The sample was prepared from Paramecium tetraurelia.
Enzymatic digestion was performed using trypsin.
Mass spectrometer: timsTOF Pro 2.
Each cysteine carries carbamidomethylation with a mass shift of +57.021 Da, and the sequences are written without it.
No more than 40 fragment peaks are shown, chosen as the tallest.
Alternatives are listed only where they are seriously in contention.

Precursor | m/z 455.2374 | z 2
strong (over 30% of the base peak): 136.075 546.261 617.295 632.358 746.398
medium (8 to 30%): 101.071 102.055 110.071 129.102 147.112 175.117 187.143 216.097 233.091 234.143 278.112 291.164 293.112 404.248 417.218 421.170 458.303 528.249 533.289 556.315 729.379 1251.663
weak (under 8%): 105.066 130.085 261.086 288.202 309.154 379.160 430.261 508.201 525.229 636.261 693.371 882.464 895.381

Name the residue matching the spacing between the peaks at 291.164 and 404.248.
Difference 113.084, in line with leucine or isoleucine (L/I) (residue mass 113.084).

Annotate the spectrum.
102.06 E immonium, 129.10 y1-H2O+, 130.09 y1-NH3+, 136.08 Y immonium, 147.11 y1+, 234.14 y2+, 261.09 b2-NH3+, 278.11 b2+, 291.16 y3+, 404.25 y4+, 533.29 y5+, 632.36 y6+, 729.38 y7-NH3+, 746.40 y7+

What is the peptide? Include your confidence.
YNVELGSK
Confidence: 0.99
Also possible: none

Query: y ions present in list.
y1, y2, y3, y4, y5, y6 and y7.

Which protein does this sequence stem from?
40S ribosomal protein S8 (GSPATT00000161001, Q6BFN7), residues 119 to 126 (shared; other genes: 2).

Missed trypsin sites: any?
None were missed.